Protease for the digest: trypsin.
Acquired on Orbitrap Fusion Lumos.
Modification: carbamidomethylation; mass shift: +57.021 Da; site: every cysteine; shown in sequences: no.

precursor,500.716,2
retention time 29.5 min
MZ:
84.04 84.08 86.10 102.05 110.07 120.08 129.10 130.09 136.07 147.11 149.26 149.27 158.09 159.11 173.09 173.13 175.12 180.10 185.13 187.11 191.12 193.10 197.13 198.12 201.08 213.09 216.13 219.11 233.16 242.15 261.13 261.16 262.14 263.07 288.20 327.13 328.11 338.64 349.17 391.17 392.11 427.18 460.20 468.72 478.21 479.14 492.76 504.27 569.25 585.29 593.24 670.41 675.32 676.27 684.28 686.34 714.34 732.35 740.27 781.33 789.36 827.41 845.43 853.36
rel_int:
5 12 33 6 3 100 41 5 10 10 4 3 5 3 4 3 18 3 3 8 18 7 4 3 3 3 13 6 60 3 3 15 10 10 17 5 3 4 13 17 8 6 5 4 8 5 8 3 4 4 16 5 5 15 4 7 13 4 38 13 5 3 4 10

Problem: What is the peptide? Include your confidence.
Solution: FLM[Oxidation]DESKD, 99%

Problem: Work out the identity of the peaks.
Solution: imm E-H2O (84.04), imm K-NH3 (84.08), imm L/I (86.10), imm E (102.05), imm F (120.08), int(SK-H2O) (198.12), int(SK) (216.13), a2 (233.16), int(LM[Oxidation]) (261.13), b2 (261.16), y2 (262.14), int(M[Oxidation]D) (263.07), y3 (349.17), int(M[Oxidation]DE) (392.11), y7++ (427.18), y4-H2O (460.20), prec-CH4SO++ (468.72), y4 (478.21), int(M[Oxidation]DES) (479.14), y5 (593.24), y6-CH4SO (676.27), y6 (740.27), y7-CH4SO (789.36), y7 (853.36)

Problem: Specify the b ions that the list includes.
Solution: b2.

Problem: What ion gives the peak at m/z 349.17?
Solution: The peak at m/z 349.17 comes from y3, that is, the last 3 residues (SKD), charge 1+.

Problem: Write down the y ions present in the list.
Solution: y2, y3, y4, y5, y6 and y7.